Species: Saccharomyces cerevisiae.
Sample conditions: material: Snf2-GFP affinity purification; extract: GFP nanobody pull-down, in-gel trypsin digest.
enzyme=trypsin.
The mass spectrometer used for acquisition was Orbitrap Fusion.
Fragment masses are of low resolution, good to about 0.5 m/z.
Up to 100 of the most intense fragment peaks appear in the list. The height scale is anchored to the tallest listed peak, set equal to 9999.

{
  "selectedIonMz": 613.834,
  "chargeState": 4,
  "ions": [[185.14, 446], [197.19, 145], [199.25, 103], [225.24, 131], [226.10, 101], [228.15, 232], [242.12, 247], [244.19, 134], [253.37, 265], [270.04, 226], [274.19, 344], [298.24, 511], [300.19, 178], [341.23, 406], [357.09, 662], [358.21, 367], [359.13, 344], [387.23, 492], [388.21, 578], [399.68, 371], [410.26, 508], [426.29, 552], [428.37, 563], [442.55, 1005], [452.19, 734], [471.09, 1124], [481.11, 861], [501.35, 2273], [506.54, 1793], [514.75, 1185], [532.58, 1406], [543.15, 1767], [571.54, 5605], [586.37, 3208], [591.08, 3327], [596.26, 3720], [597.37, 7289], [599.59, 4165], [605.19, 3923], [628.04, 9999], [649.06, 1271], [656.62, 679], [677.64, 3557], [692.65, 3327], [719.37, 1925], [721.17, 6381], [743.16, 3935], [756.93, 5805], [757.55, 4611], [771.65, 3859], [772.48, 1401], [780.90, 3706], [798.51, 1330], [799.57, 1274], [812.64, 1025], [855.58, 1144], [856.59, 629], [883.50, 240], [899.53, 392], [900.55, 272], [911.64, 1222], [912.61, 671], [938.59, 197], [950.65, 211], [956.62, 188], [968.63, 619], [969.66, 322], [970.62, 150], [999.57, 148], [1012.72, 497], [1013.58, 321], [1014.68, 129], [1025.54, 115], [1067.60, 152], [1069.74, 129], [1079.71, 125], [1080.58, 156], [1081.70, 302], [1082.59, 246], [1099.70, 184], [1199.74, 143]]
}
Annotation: [(185.14, "b2"), (298.24, "b3"), (399.68, "b7++"), (426.29, "b4"), (471.09, "y7++"), (481.11, "y12+++"), (514.75, "y13+++"), (571.54, "y9++"), (591.08, "b11-H2O++"), (599.59, "b11++"), (628.04, "y10++"), (656.62, "b12++"), (677.64, "y11++"), (719.37, "y18+++"), (721.17, "y12++"), (756.93, "b14++ or y19+++"), (771.65, "y13++"), (780.90, "y20+++"), (798.51, "b7"), (911.64, "b8"), (912.61, "b8 13C"), (1012.72, "b9"), (1013.58, "b9 13C")]
First choice: IALQDKEITSVLSNLHE(+57.02)SNKR
Estimated probability: 30%
Competing matches: IALQDKEITSVLSNLH(+57.02)ESNKR, probability 25%; IALQDKEITSVLSNLHESNK(+57.02)R, probability 15%
The doubt is over which residue is modified.